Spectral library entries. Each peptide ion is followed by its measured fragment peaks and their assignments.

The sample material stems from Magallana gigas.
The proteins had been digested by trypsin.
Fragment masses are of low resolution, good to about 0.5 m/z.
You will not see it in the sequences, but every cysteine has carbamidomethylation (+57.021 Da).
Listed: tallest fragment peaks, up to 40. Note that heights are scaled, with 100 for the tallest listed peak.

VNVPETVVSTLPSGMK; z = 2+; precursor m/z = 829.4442
313.27	9	b3
519.24	45	y5
520.18	9	y5 isotope
526.29	7	?
632.34	16	y6
633.45	5	y6 isotope
640.37	6	b6
664.58	13	y13-H2O^2
673.55	100	y13^2
704.47	4	?
714.12	4	?
721.50	6	b7-H2O
722.77	29	y14^2
723.38	25	?
733.42	11	y7
739.37	22	b7
740.41	7	b7 isotope
811.61	8	?
812.59	4	?
820.41	39	?
821.30	16	?
838.48	7	b8
892.73	5	?
919.51	44	y9
920.48	18	y9 isotope
925.59	5	b9
1008.57	5	b10-H2O
1018.49	6	y10
1026.49	4	b10
1104.59	5	?
1119.57	9	y11
1120.79	5	?
1121.62	17	b11-H2O
1122.56	7	?
1139.57	13	b11
1140.67	5	b11 isotope
1248.79	4	?
1345.70	77	y13
1346.70	44	y13 isotope
1347.73	4	?
ID confidence: 99%

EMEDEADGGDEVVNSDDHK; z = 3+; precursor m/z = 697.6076
245.13	6	?
372.23	5	?
487.12	10	b4-H2O
569.39	4	?
597.94	11	?
605.18	5	?
608.02	5	y11^2
611.07	6	?
616.17	14	b5-H2O
617.16	4	b5-H2O isotope
636.46	40	y12^2
637.46	7	?
661.52	6	?
669.15	4	?
671.49	13	?
674.66	5	?
677.88	6	?
679.24	7	?
680.50	7	?
682.50	5	?
685.00	9	y13-H2O^2
685.94	25	?
687.27	7	b6-H2O
688.42	14	?
689.55	6	?
715.36	6	y6
720.65	6	?
729.49	100	y14^2
730.35	21	?
730.95	4	?
794.02	20	y15^2
794.87	5	?
814.53	9	y7
833.69	5	?
842.60	7	?
851.58	38	y16^2
852.40	12	?
913.53	4	y8
915.98	17	y17^2
916.92	6	?
ID confidence: 99%